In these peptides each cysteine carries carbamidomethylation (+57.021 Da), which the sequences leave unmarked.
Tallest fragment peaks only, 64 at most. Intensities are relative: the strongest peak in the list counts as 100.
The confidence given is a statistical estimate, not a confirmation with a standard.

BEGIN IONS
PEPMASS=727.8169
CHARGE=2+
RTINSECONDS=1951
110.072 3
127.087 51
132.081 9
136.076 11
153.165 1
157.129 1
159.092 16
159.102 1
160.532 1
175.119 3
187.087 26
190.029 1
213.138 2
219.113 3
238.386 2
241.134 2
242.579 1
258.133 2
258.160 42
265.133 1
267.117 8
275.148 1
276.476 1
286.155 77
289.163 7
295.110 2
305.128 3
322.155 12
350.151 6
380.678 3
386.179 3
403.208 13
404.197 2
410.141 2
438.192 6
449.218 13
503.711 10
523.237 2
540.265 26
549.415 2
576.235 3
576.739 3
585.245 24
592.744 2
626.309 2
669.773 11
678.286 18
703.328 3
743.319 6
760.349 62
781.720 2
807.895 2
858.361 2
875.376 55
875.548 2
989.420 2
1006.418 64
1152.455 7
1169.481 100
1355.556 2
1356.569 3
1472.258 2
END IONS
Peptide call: VWYMDGYHNNR (0.99)
Monoisotopic mass: 1453.6197 Da
Backbone bonds with an ion: 10 of 10
Observed mass: 1453.619 Da
Fragment assignments: {"175.119": "y1", "289.163": "y2", "403.208": "y3", "540.265": "y4", "703.328": "y5", "760.349": "y6", "380.678": "y6²⁺", "875.376": "y7", "438.192": "y7²⁺", "1006.418": "y8", "503.711": "y8²⁺", "1169.481": "y9", "585.245": "y9²⁺", "1355.556": "y10", "678.286": "y10²⁺", "286.155": "b2", "449.218": "b3", "386.179": "y3-NH3", "523.237": "y4-NH3", "743.319": "y6-NH3", "1152.455": "y9-NH3", "576.235": "y9-H2O²⁺", "669.773": "y10-NH3²⁺", "258.160": "a2", "267.117": "int. YM-CO", "295.110": "int. YM", "322.155": "int. WY-CO", "350.151": "int. WY", "410.141": "int. YMD", "110.072": "imm(H)", "136.076": "imm(Y)", "159.092": "imm(W)", "576.739": "y9-H2O²⁺ 13C", "1356.569": "y10 13C"}

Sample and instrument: The sample was prepared from Homo sapiens. Proteins were cut into peptides with trypsin. The peptide ions were fragmented by HCD.